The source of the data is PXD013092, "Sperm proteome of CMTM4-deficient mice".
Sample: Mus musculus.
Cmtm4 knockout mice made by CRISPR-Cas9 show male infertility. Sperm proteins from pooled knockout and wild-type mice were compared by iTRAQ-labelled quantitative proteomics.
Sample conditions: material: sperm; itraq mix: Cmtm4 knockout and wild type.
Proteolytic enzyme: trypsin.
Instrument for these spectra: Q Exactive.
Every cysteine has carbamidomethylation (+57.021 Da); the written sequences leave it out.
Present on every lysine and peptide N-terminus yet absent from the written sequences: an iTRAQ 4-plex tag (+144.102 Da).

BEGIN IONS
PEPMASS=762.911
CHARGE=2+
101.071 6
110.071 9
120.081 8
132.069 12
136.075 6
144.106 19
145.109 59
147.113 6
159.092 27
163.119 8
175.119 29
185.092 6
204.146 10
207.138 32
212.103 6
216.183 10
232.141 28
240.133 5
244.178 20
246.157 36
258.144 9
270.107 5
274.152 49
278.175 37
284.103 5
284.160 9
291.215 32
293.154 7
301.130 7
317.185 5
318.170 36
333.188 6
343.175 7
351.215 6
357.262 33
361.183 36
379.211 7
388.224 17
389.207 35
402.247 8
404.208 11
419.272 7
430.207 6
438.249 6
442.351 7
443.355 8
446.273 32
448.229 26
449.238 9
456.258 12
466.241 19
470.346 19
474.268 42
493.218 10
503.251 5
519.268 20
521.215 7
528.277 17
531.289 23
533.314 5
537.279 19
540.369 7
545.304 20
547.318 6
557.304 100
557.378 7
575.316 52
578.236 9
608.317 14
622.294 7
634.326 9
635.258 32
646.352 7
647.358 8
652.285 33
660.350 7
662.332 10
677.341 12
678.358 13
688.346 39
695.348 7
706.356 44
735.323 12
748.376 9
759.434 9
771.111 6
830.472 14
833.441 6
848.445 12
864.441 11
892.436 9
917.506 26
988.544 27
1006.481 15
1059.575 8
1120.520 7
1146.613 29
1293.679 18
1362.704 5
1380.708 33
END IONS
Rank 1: SFSAASAITPSVSR
Confidence: 0.99
Modified residues: only the fixed ones
Chemical formula: C63[13C]3H109N18[15N]O22
Matched intensity: 27%
Backbone bonds with an ion: 10 of 13
Organism: Mus musculus
Precursor neutral mass: 1523.807 Da
Residues whose order the peaks leave open: P10-S13
Explained peaks:
y1: 175.119
y5: 545.304
y6: 646.352
y7: 759.434
y8: 830.472
y9: 917.506
y10: 988.544
y11: 1059.575
y12: 1146.613
y13: 1293.679
b1: 232.141
b2: 379.211
b3: 466.241
b4: 537.279
b5: 608.317
b6: 695.348
y5-NH3: 528.277
b3-H2O: 448.229
b4-H2O: 519.268
b6-H2O: 677.341
b7-H2O: 748.376
a1: 204.146
a2: 351.215
a3: 438.249
PSV internal: 284.160
Imm-F: 120.081
intact tag: 145.109